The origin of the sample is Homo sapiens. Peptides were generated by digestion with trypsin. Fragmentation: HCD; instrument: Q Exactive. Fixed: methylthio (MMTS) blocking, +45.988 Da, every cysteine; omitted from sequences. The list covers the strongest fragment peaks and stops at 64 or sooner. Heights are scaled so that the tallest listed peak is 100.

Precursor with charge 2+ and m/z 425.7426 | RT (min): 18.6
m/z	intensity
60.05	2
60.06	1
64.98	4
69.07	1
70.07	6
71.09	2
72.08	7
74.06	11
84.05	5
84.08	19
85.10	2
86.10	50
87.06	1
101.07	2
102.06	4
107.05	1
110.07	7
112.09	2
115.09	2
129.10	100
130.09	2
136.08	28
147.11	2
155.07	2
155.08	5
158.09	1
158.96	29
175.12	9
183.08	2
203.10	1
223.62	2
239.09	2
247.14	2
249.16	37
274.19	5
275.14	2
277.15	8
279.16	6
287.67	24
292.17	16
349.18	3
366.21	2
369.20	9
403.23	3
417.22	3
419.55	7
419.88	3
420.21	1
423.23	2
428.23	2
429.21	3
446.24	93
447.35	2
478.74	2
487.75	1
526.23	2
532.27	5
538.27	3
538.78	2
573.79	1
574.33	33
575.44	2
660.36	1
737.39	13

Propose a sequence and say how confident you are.
  IYKPSSR | 98%

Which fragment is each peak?
60.05 (imm. S), 70.07 (imm. P), 84.08 (imm. K-17), 86.10 (imm. L/I), 112.09 (imm. R-17), 136.08 (imm. Y), 158.09 (y1-17), 175.12 (y1), 223.62 (y4(2+)), 249.16 (a2), 277.15 (b2), 279.16 (y5-17(2+)), 287.67 (y5(2+)), 292.17 (int YK), 349.18 (y3), 369.20 (y6(2+)), 428.23 (y4-18), 429.21 (y4-17), 446.24 (y4), 574.33 (y5), 737.39 (y6)